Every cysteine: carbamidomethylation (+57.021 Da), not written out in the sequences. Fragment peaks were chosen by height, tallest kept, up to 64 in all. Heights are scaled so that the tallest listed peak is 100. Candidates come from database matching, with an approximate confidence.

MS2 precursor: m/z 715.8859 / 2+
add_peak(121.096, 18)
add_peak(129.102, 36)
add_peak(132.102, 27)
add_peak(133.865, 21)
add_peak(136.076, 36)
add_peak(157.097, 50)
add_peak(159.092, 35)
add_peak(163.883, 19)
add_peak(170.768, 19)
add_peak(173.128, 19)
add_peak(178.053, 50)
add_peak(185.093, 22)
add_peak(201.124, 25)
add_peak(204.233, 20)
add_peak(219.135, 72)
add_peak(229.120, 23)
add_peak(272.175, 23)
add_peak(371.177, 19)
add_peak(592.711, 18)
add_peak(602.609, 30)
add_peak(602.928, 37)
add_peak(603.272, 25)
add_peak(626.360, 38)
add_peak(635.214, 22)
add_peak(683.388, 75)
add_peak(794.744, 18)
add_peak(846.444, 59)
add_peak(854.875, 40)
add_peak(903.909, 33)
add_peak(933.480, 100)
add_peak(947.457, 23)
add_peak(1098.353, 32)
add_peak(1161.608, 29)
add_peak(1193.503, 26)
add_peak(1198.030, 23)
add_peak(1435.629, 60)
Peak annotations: y6 at 626.360, y7 +G at 683.388, y8 +Y at 846.444, y9 +S at 933.480, y11 +DL at 1161.608, b2 +GV at 157.097, a2 at 129.102, imm. Y at 136.076
Sequences that fit:
  GVLDLSYGPGPSLR: 0.90
Modifications: none | Formula: C64H103N17O20 | Precursor mass error: +0.5 ppm | Share of listed intensity explained: 35% | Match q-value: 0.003 | Protein: Protein PRRC2B (PRRC2B, Q5JSZ5) | Location: 189-202

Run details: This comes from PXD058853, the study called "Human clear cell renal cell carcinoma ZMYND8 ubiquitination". Organism: Homo sapiens. Sample conditions: strain: HEK293T; material: cell lysate immunoprecipitate; genotype: overexpression of tagged ZMYND8, ubiquitin and SPOP. Proteolysis: trypsin. Spectra were acquired on LTQ Orbitrap Elite. Multiply charged fragments may be listed at their singly charged m/z, since the data were charge-deconvoluted.